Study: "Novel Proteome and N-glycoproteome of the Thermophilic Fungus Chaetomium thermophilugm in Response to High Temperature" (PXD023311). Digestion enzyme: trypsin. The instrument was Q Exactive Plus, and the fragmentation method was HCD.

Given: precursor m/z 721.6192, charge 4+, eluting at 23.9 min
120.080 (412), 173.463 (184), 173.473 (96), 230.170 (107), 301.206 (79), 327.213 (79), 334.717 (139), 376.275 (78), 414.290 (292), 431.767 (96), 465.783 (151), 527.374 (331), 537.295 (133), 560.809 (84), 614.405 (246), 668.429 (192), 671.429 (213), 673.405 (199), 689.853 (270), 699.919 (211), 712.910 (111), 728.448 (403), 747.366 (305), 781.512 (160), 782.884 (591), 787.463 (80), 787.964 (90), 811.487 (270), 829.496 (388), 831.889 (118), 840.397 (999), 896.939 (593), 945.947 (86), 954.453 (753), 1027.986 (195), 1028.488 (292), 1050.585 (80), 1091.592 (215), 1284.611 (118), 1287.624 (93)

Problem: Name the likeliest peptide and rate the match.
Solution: (tmt)-AIISGGTFDLDADEEEEK(tmt)QTTR
Certainty: 99%

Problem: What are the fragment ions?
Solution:
immonium F	120.08
whole tag	230.17
b1	301.21
b2	414.29
y5++	431.77
b3	527.37
y7++	560.81
b4	614.41
b5	671.43
y9++	689.85
b6	728.45
y10++	747.37
y11++	782.88
b7-H2O	811.49
b7	829.50
y12-NH3++	831.89
y12++	840.40
y13++	896.94
y14-NH3++	945.95
y14++	954.45
y15++	1027.99
y15++ isotope	1028.49
b9	1091.59

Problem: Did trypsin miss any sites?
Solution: 1 in total, after K18.

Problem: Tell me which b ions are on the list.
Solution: b1, b2, b3, b4, b5, b6, b7 and b9.